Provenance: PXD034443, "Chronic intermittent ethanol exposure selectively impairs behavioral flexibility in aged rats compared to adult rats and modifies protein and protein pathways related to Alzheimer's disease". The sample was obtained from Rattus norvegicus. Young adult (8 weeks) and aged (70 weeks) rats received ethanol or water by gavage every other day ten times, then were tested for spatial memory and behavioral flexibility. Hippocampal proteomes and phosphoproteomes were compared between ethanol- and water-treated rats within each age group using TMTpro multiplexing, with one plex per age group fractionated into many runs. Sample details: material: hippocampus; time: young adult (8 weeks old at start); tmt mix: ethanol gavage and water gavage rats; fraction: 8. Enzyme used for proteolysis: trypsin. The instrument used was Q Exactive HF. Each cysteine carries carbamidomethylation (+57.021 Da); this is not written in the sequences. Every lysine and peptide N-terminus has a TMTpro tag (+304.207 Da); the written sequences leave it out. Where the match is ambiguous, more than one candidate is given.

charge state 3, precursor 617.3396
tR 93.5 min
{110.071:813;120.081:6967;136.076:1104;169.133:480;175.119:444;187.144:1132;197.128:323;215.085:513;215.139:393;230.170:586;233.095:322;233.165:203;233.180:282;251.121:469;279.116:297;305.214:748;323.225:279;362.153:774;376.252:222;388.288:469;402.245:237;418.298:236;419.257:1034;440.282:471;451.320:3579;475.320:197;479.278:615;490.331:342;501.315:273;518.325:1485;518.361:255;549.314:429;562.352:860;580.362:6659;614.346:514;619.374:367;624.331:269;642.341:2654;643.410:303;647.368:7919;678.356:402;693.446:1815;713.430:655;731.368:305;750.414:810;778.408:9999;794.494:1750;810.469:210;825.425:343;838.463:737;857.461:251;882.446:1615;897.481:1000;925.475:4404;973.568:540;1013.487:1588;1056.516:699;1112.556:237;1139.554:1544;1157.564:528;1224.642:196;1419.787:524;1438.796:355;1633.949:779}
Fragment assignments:
y1 +K 451.32
y2 +E 580.36
y3 +I 693.45
y4 +T 794.49
b1 +N 419.26
b2 +V 518.33
b3 +E 647.37
b4 +M 778.41
b5 +F 925.48
b6 +M 1056.52
b7 +T 1157.56
y2-H2O 562.35
b7-H2O 1139.55
a2 490.33
a3 619.37
a4 750.41
a5 897.48
int(TI-CO) 187.14
int(TI-H2O) 197.13
int(MT-H2O) 215.09
int(TI) 215.14
int(MT) 233.10
int(MF-CO) 251.12
int(MF) 279.12
imm. F 120.08
cleaved tag 305.21
Proposed peptide: NVEMFMTIEK
ID confidence: 0.99
Runners-up: -
Calculated mass: 1848.9975 Da
Intensity explained: 73%
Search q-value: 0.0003
Precursor neutral mass: 1848.997 Da
Order not fixed by the main ion series: none
Probable second peptide in the scan: SSYPVMGFEFQVR/3 at m/z 617.65, with y1 175.12, y3 402.25, b2 479.28, y4 549.31, b3 642.34, y5 678.36, y6 825.43, b5 838.46, y7 882.45, y8 1013.49, y9 1112.56